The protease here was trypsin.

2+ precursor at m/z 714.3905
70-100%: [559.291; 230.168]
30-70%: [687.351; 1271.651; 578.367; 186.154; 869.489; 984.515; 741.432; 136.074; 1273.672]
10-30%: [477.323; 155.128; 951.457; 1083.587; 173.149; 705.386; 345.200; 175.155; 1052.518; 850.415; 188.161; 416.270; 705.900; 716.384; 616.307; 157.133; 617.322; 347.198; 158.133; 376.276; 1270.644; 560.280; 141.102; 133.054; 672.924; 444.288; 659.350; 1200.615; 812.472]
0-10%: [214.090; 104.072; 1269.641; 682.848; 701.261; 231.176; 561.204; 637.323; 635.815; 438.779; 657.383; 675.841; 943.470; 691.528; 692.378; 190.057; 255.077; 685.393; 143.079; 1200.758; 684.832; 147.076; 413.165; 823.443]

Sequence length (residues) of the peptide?
The peptide has 9 residues.

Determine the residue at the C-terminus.
T, that is, threonine.

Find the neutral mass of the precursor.
Result 1426.766 Da; calc: (m/z − 1.00728) × 2.

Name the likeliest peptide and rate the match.
(tmt)-DVEGGYTK(tmt)T
Confidence in the match: probable

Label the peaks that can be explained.
tag ion 230.168, b(5) 687.351, y(3) 578.367, y(7) 984.515, y(4) 741.432, imm(Y) 136.074, y(2) 477.323, b(7) 951.457, y(8) 1083.587, precursor-H2O²⁺ 705.386, b(1) 345.200, b(6) 850.415, a(2) 416.270